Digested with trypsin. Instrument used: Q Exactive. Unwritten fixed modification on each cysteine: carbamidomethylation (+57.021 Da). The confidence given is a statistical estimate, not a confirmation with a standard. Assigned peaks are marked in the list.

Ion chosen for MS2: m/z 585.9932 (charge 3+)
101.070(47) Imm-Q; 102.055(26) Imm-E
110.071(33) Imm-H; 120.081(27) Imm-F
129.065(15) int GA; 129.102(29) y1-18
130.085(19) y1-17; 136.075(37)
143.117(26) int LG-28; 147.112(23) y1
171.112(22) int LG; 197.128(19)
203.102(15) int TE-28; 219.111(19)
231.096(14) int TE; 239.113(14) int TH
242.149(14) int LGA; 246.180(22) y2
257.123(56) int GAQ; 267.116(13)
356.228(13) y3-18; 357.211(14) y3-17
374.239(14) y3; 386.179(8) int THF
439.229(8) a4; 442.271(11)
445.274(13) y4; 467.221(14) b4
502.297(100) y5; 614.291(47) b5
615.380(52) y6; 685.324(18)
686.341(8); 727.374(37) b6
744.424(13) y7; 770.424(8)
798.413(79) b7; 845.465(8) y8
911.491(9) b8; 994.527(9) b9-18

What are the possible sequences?
LDTHFLALTELGAQVK
P(correct): 0.99

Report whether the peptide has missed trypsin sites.
It has none.

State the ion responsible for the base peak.
The peak at m/z 502.297 belongs to y5, i.e. the last 5 residues (GAQVK), charge 1+.